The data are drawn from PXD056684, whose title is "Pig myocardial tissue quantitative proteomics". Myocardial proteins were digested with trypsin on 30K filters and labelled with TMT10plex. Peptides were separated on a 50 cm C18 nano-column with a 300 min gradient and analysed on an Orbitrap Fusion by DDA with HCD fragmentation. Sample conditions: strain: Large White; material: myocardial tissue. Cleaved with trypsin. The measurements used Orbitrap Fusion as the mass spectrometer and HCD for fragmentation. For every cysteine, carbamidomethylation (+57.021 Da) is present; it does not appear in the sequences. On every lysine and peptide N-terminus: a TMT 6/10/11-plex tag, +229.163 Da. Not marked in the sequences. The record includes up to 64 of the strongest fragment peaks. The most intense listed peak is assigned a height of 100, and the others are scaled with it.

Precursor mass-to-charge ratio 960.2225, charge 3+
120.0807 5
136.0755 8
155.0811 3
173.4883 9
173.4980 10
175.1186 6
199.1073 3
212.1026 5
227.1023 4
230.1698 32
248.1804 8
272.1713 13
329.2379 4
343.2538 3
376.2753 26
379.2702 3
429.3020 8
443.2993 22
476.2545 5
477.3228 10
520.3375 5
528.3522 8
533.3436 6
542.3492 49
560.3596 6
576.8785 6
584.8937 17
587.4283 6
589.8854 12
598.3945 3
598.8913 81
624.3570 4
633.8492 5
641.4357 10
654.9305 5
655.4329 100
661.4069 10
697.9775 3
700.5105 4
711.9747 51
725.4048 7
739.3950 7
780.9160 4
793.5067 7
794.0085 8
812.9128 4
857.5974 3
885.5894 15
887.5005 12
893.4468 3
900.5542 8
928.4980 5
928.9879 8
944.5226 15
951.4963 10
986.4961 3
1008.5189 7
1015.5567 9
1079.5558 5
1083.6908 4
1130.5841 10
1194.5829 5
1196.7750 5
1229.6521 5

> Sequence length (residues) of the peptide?
20 residues in total.

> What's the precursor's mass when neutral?
It is 2877.646 Da, since (m/z − 1.00728) × 3 gives that value.

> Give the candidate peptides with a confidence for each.
KIGQPTLLLYVDAGPETM(+15.99)TK
Match confidence: 0.99
Not ruled out: nothing close

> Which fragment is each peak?
y1 +K	376.2753
y2 +T	477.3228
y3 +M(+15.99)	624.3570
y4 +T	725.4048
y6 +PE	951.4963
y6++	476.2545
y7 +G	1008.5189
y8 +A	1079.5558
y9 +D	1194.5829
b1 +K	587.4283
b2 +I	700.5105
b3++ +G	379.2702
b4 +Q	885.5894
b4++	443.2993
b6 +PT	1083.6908
b6++	542.3492
b7 +L	1196.7750
b7++	598.8913
b8++ +L	655.4329
b9++ +L	711.9747
b10++ +Y	793.5067
b12++ +VD	900.5542
y3-CH4SO	560.3596
y4-CH4SO	661.4069
y6-CH4SO	887.5005
y7-CH4SO	944.5226
y8-CH4SO	1015.5567
y9-CH4SO	1130.5841
y10-CH4SO	1229.6521
b6-H2O++	533.3436
b7-H2O++	589.8854
a4	857.5974
internal-GP	155.0811
internal-PT	199.1073
internal-PE	227.1023
Imm-Y	136.0755
cleaved tag	230.1698
b10++ 13C	794.0085

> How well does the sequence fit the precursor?
-1.3 ppm, based on a calculated m/z of 960.2237.

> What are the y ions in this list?
y1, y2, y3, y4, y6, y7, y8 and y9.